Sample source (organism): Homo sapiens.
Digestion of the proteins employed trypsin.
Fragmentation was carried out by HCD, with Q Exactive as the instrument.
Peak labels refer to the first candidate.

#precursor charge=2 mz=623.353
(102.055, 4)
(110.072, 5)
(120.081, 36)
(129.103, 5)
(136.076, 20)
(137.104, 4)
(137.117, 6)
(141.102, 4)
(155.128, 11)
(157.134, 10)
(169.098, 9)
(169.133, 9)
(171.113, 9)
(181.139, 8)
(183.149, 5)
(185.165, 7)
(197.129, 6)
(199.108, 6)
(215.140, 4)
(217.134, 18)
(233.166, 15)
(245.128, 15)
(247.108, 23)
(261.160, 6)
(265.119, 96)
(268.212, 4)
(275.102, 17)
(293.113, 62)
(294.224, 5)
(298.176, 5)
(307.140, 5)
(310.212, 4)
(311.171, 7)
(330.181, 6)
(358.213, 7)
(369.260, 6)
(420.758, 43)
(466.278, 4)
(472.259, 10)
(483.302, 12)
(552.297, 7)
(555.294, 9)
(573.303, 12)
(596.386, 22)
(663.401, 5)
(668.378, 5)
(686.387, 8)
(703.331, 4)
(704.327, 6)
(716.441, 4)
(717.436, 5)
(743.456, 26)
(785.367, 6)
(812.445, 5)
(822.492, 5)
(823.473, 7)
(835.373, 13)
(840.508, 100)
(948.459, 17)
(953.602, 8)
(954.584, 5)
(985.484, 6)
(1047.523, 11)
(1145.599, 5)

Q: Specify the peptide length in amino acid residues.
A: It has 10 residues.

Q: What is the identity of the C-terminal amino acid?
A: Lysine (K).

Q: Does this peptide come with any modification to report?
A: Yes, it is modified: a heavy SILAC label on K10.

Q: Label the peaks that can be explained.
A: 102.055 a1; 120.081 immonium F; 136.076 immonium Y; 137.117 y1-H2O; 155.128 y1; 197.129 internal TL-H2O; 215.140 internal TL; 217.134 internal PF-CO; 233.166 internal FL-CO; 245.128 internal PF; 261.160 internal FL; 265.119 a2; 268.212 y2; 275.102 b2-H2O; 293.113 b2; 358.213 internal LPF; 369.260 y3; 420.758 y7++; 466.278 y4-NH3; 472.259 internal PFLN; 483.302 y4; 573.303 internal PFLNT; 596.386 y5; 686.387 internal PFLNTL; 743.456 y6; 822.492 y7-H2O; 840.508 y7; 953.602 y8

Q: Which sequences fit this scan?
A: EYLPFLNTLK[+8.0142]
Match probability: 0.99

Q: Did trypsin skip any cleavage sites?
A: No missed sites.

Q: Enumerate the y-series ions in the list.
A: y1, y2, y3, y4, y5, y6, y7 and y8.

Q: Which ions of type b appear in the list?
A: b2.